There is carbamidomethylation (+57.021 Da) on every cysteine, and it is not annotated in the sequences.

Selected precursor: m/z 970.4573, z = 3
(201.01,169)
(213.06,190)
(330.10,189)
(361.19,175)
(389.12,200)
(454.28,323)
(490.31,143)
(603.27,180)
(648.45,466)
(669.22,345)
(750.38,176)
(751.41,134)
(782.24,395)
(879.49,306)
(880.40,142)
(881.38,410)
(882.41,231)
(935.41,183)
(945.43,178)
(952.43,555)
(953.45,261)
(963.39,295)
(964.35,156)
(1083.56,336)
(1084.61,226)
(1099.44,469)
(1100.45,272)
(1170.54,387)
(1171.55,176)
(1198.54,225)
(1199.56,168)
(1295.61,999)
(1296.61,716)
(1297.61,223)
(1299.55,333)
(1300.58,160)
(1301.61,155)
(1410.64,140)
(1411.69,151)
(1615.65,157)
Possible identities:
- DMDGIHIVAFAEEADPDGFEFLETLK - 99%
Mods: none; Error: +0.8 ppm; Share of listed intensity explained: 79%; Bonds covered: 16 of 25; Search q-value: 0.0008; Protein match: Calsequestrin-1 (CASQ1, P31415); Species: Homo sapiens; Measured neutral mass: 2908.350 Da; Order taken from the database: D1-H6, E13-A14, G18-F19, T24-K26
What each peak is:
(201.01,169) "?"
(213.06,190) "?"
(330.10,189) "?"
(361.19,175) "y3"
(389.12,200) "?"
(454.28,323) "?"
(490.31,143) "y4"
(603.27,180) "y5"
(648.45,466) "y11^2+"
(669.22,345) "b6"
(750.38,176) "y6"
(751.41,134) "?"
(782.24,395) "b7"
(879.49,306) "y7"
(880.40,142) "y7 isotope"
(881.38,410) "b8"
(882.41,231) "b8 isotope"
(935.41,183) "b9-NH3"
(945.43,178) "?"
(952.43,555) "b9"
(953.45,261) "b9 isotope"
(963.39,295) "?"
(964.35,156) "?"
(1083.56,336) "y9"
(1084.61,226) "y9 isotope"
(1099.44,469) "b10"
(1100.45,272) "b10 isotope"
(1170.54,387) "b11"
(1171.55,176) "b11 isotope"
(1198.54,225) "y10"
(1199.56,168) "y10 isotope"
(1295.61,999) "y11"
(1296.61,716) "y11 isotope"
(1297.61,223) "?"
(1299.55,333) "b12"
(1300.58,160) "b12 isotope"
(1301.61,155) "?"
(1410.64,140) "y12"
(1411.69,151) "y12 isotope"
(1615.65,157) "?"

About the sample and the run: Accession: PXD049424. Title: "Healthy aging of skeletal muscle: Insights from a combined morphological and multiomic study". Organism of origin: Homo sapiens. Cryosections lysed in SDS buffer with sonication, reduced (TCEP), alkylated (IAA), S-Trap trypsin digestion; nano-LC C18 120 min gradient, DIA acquisition on Orbitrap with iRT standards; MaxQuant library-based LFQ. The sample: material: skeletal muscle biopsy; clinical group: healthy (no neuromuscular disorder); extract: whole tissue protein lysate, tryptic digest. Digestion of the proteins employed trypsin. Instrument used: Orbitrap Fusion Lumos. Fragmentation used: HCD. The fragment scans are low resolution (about ±0.5 m/z).